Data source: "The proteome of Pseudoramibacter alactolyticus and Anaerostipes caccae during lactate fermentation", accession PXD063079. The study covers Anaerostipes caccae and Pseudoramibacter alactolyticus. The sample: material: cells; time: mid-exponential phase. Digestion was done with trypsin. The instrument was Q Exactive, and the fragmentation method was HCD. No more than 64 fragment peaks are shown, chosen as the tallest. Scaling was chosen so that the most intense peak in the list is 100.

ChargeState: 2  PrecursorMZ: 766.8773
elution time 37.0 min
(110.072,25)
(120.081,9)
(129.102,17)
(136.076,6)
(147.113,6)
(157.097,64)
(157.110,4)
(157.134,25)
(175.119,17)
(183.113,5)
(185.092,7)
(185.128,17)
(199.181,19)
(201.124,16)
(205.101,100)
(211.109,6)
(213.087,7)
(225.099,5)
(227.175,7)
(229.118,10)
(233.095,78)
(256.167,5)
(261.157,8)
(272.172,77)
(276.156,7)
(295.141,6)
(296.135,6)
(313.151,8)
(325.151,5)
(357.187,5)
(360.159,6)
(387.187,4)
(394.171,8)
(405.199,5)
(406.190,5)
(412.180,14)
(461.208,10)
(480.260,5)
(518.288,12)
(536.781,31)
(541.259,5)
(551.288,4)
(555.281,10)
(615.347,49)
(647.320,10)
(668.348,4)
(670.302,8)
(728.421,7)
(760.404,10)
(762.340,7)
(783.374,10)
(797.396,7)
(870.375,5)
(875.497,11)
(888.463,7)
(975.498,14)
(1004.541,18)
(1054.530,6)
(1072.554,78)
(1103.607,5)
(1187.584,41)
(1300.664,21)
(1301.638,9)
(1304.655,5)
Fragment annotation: 147.113 is y1 +K, 276.156 is y2 +E, 405.199 is y3 +E, 518.288 is y4 +L, 647.320 is y5 +E, 760.404 is y6 +L, 888.463 is y7 +Q, 975.498 is y8 +S, 1072.554 is y9 +P, 536.781 is y9²⁺, 1187.584 is y10 +D, 1300.664 is y11 +I, 233.095 is b2 +TM, 461.208 is b4 +ID, 129.102 is y1-H2O, 387.187 is y3-H2O, 205.101 is a2, 157.097 is internal PS-CO, 185.092 is internal PS, 201.124 is internal ID-CO, 213.087 is internal DP, 229.118 is internal ID, 295.141 is internal PSQ-H2O, 313.151 is internal PSQ, 360.159 is internal MID, 555.281 is internal PSQLE
Sequence: TMIDPSQLELEEK (strong, 90%)
Monoisotopic mass: 1531.7440 Da; Cleavages seen: 11 of 12; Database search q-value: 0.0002; Protein: Small ribosomal subunit protein uS5 (rpsE, B0MGV4); Position in protein: 4-16; Residues the ladder does not order: T1-M2